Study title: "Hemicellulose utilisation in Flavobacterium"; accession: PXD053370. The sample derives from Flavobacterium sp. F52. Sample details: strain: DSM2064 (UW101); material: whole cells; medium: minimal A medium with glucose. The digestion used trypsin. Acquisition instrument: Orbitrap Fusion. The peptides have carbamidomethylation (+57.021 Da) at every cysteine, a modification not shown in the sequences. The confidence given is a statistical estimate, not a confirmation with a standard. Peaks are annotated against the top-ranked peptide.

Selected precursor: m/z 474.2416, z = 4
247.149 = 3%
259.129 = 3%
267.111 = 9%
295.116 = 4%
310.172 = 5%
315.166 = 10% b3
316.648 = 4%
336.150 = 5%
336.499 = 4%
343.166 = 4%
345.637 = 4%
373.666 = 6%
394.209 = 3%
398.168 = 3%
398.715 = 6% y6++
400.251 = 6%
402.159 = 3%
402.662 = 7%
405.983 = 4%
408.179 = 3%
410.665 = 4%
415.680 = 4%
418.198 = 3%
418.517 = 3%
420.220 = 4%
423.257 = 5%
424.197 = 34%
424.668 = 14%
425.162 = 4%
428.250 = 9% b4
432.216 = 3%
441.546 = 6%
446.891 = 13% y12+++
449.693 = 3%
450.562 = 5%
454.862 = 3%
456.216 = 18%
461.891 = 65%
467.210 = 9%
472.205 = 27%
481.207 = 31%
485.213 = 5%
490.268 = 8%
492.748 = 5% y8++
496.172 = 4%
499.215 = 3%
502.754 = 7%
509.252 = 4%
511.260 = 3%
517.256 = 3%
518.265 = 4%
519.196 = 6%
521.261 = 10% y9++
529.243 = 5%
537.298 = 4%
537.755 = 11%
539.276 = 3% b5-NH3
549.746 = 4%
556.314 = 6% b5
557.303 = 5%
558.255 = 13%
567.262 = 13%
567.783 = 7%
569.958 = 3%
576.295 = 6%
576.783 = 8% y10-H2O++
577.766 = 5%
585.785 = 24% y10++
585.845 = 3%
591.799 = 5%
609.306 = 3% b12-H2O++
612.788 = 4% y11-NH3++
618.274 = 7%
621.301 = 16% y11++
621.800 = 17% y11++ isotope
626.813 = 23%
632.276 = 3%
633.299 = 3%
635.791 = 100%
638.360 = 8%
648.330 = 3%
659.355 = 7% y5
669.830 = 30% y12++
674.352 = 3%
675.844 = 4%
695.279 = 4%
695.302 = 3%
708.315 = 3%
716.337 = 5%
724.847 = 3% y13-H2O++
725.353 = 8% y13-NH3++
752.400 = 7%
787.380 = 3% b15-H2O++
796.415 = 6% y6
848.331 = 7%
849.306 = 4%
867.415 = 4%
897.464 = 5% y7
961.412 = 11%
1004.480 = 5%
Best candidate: LSNLQPAEGSTHNQNKR - 99%
Mods: none
Molecular formula: C77H128N28O28
Theoretical neutral mass: 1892.9453 Da
Precursor error: -4.2 ppm
Bond coverage: 10 of 16
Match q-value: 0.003
Observed mass: 1892.937 Da